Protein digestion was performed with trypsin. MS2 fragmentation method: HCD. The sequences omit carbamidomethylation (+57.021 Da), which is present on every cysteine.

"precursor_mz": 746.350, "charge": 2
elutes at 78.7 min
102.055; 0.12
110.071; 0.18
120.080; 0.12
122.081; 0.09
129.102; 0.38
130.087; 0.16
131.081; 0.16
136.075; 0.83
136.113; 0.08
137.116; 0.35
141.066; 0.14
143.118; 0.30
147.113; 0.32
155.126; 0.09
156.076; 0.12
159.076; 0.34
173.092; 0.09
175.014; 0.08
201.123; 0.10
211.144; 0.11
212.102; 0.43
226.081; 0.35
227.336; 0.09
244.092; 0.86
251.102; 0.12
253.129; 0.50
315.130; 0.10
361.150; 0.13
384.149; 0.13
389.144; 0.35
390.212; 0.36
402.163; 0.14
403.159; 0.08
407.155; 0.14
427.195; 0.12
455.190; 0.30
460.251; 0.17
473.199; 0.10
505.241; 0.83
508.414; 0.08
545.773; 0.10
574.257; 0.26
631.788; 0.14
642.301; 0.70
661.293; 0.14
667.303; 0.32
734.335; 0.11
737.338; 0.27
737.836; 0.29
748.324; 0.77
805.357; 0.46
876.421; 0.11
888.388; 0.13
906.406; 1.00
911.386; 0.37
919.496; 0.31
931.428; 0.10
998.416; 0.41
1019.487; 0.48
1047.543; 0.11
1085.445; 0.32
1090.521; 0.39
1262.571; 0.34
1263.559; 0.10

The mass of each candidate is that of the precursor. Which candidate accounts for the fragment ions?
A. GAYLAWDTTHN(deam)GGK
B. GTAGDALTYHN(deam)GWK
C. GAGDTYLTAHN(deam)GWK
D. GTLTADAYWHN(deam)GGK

B, peptide GTAGDALTYHN(deam)GWK. How many b and y ions match? 1 for A, 15 for B, 7 for C and 3 for D.

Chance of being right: 0.99
Fragment assignments: H immonium 110.071, y1-H2O 129.102, y1-NH3 130.087, a2 131.081, Y immonium 136.075, b2-H2O 141.066, y1 147.113, b2 159.076, TA internal 173.092, b3-H2O 212.102, AGD internal 244.092, AGDA internal 315.130, b5-H2O 384.149, y3 390.212, b5 402.163, b6-H2O 455.190, b6 473.199, y4 505.241, y9++ 545.773, y11++ 631.788, y5 642.301, y12++ 667.303, precursor-H2O++ 737.338, precursor-NH3++ 737.836, y6 805.357, y7-H2O 888.388, y7 906.406, y8 1019.487, b11-NH3 1085.445, y9 1090.521, y11 1262.571